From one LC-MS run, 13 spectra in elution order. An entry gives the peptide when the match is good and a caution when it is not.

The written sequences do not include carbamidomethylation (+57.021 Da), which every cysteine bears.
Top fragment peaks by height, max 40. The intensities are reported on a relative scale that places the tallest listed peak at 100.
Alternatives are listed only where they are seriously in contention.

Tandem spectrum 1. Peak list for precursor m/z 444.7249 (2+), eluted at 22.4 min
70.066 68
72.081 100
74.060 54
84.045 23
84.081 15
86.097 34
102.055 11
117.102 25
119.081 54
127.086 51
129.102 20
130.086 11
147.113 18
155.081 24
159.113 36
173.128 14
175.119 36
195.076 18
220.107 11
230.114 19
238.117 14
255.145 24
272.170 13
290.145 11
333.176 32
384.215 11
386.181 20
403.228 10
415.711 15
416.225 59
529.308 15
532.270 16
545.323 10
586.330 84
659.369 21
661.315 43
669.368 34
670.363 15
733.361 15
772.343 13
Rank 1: VQEEIDR, fairly high, 90%
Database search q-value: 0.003
Explained peaks:
  72.08 immonium V
  84.05 immonium E-H2O
  86.10 immonium L/I
  102.06 immonium E
  175.12 y1
  290.15 y2
  386.18 y6-H2O++
  403.23 y3
  532.27 y4
  661.32 y5
  772.34 y6-NH3
Likely also present: GPM[Oxidation]GLGSPR, charge 2, m/z 444.22; its peaks: b2 155.08, y2 272.17, y4 416.23, y5 529.31, y6 586.33, y7 733.36

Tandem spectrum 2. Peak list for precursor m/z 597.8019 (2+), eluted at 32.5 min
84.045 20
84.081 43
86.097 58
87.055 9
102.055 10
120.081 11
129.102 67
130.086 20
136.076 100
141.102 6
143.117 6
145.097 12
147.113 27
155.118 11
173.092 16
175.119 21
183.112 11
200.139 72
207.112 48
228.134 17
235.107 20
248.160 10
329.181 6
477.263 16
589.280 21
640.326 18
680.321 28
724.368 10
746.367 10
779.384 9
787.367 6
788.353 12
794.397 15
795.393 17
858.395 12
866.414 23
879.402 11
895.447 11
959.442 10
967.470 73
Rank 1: NITSVTTSSER, fairly high, 90%
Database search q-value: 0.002
Organism: Mytilus edulis
Explained peaks:
  84.05 immonium E-H2O
  86.10 immonium L/I
  87.06 a1
  102.06 immonium E
  175.12 y1
  200.14 a2
  228.13 b2
  329.18 b3
  680.32 y6
  779.38 y7
  866.41 y8
  967.47 y9

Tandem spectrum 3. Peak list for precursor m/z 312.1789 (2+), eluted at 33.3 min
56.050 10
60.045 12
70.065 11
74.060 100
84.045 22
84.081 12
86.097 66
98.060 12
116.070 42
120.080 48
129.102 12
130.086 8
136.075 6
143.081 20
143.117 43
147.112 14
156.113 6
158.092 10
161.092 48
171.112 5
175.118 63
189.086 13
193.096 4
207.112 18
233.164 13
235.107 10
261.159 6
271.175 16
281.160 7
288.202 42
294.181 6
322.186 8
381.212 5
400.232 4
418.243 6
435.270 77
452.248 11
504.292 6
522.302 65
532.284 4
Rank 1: unidentified

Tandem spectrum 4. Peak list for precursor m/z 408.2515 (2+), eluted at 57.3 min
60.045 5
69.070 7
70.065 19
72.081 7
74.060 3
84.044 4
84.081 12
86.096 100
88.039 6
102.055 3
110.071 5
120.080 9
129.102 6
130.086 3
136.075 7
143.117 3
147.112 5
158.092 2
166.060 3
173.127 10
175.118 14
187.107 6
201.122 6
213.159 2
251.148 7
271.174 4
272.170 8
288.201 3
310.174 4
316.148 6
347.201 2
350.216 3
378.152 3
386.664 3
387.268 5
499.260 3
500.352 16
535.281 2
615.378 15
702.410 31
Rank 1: ISDIVLR, fairly high, 95%
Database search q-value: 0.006
Explained peaks:
  60.05 immonium S
  72.08 immonium V
  86.10 immonium L/I
  88.04 immonium D
  158.09 y1-NH3
  173.13 a2
  175.12 y1
  201.12 b2
  213.16 IV internal
  271.17 y2-NH3
  288.20 y2
  316.15 b3
  387.27 y3
  500.35 y4
  615.38 y5
  702.41 y6

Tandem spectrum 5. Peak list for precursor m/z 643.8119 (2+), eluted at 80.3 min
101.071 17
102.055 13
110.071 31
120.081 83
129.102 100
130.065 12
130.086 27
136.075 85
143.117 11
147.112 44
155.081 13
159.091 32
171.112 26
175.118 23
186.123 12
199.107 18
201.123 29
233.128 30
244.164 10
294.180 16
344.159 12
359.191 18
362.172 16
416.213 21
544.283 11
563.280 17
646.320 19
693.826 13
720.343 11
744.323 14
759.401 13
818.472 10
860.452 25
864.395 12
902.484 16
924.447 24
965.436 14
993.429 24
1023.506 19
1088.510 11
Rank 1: unknown
A peptide near this m/z would explain some peaks: TPYTIM[Oxidation]FGPDK, charge 2, m/z 643.31; its peaks: y1 147.11, b2 199.11, y3 359.19, b3 362.17, y4 416.21, y5 563.28, y8 924.45

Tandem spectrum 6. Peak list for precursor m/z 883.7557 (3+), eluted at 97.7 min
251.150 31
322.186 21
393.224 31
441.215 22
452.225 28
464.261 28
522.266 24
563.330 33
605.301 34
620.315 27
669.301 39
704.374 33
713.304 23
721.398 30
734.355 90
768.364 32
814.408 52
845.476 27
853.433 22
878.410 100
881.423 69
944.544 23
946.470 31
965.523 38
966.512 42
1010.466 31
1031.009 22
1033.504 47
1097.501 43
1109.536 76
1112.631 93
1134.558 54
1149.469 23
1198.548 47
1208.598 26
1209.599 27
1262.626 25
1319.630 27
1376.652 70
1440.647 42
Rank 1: no confident match

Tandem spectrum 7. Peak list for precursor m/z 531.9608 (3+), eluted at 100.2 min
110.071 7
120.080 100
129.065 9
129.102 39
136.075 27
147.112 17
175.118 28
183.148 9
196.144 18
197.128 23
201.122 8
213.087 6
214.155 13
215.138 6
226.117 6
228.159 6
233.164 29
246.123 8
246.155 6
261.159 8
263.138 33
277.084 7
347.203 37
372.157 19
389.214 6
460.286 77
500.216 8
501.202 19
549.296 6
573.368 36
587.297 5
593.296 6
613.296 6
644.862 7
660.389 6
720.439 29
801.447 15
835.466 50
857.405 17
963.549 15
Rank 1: unidentified

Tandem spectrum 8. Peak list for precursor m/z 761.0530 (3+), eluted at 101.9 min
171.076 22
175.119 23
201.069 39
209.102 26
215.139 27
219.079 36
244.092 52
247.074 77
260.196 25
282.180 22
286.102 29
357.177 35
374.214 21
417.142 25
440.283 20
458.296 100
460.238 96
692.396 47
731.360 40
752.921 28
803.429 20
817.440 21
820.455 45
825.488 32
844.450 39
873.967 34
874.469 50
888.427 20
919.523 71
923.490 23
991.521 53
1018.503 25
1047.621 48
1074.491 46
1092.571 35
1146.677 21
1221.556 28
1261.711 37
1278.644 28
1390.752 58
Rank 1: not identified

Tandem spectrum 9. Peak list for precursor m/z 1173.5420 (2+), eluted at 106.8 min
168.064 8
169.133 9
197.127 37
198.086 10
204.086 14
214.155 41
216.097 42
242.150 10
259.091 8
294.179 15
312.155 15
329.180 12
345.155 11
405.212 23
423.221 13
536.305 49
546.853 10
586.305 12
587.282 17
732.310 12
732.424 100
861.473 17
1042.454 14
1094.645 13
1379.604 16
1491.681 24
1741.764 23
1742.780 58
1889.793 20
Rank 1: no confident match

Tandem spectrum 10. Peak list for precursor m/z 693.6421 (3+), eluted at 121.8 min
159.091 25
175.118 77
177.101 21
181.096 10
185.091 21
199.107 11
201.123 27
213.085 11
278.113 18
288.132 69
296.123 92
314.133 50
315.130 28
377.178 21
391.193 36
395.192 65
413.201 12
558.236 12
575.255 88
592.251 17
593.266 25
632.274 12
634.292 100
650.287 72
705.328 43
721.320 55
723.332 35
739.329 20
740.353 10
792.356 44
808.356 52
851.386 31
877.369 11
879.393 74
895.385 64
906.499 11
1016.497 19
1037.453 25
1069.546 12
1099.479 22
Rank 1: none found

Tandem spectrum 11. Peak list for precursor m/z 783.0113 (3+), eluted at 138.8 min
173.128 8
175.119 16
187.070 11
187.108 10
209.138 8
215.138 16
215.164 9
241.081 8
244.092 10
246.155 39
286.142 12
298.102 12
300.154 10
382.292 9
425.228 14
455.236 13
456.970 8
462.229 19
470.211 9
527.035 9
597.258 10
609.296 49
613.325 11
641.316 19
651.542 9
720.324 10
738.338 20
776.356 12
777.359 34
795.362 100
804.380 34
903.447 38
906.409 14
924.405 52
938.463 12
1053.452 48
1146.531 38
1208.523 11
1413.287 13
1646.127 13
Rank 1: no confident match
A peptide near this m/z would explain some peaks: AFVHWYVGEGM[Oxidation]EEGEFSEAR, charge 3, m/z 782.68; its peaks: y1 175.12, y2 246.16, y4 462.23, y5 609.30, b5 641.32, y6 738.34, y7 795.36, b6 804.38, b7 903.45, y8 924.41, y9 1053.45, b10 1146.53

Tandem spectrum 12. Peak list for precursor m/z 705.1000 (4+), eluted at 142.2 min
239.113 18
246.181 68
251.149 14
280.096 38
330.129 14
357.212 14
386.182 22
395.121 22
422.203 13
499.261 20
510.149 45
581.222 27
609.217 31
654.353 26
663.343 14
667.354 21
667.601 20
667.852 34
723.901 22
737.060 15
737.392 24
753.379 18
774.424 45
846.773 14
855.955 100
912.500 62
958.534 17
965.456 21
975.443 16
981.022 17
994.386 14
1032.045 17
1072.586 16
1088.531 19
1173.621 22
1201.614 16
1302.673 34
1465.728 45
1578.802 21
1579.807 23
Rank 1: none found

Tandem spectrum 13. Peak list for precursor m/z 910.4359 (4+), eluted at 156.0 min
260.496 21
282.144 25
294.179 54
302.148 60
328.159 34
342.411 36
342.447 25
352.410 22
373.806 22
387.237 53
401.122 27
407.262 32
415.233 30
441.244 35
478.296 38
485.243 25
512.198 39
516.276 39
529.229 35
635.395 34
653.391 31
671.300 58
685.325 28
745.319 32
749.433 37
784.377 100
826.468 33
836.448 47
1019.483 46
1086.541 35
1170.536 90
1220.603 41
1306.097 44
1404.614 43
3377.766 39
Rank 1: unknown

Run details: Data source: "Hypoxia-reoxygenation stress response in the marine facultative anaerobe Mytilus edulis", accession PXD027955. The biological material was derived from Mytilus edulis. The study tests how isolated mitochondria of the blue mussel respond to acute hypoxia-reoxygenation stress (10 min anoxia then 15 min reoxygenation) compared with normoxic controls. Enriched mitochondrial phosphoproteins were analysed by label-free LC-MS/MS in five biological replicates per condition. Enzyme: trypsin. Measurements were performed with Q Exactive as the instrument.